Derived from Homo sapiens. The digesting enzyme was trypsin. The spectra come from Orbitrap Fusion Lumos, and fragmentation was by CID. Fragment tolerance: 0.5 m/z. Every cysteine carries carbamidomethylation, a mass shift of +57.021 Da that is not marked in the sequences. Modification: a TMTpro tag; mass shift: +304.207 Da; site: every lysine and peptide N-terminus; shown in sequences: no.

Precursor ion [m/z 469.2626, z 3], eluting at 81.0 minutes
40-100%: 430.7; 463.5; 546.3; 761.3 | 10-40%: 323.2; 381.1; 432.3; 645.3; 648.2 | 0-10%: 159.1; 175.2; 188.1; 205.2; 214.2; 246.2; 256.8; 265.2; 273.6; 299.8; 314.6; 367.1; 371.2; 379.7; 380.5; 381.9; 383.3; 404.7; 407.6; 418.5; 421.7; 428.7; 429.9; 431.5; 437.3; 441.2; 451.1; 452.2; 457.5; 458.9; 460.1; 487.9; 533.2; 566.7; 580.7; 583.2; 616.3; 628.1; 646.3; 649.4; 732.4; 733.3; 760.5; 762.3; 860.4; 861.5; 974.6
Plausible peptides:
1. LDDLVNWAR (very strong, 99%)
Modifications: only the fixed ones; Formula: C57[13C]7H101N15[15N]2O18; Calculated monoisotopic mass: 1404.7686 Da; Precursor error: -1.9 ppm; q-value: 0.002; Taxon: Homo sapiens; Precursor neutral mass: 1404.766 Da; Residues the ladder does not order: L1-D3
Fragment ions: {"y2": 246.2, "y4 2+": 273.6, "y5 2+": 323.2, "y6 2+": 379.7, "b4 2+": 381.1, "b5-H2O 2+": 421.7, "b5 2+": 430.7, "y3": 432.3, "precursor-H2O 3+": 463.5, "b6 2+": 487.9, "y4": 546.3, "b7 2+": 580.7, "b8 2+": 616.3, "y5": 645.3, "y5 M+1": 646.3, "b3": 648.2, "b3 M+1": 649.4, "b4": 761.3, "b4 M+1": 762.3, "b5": 860.4, "b5 M+1": 861.5, "b6": 974.6}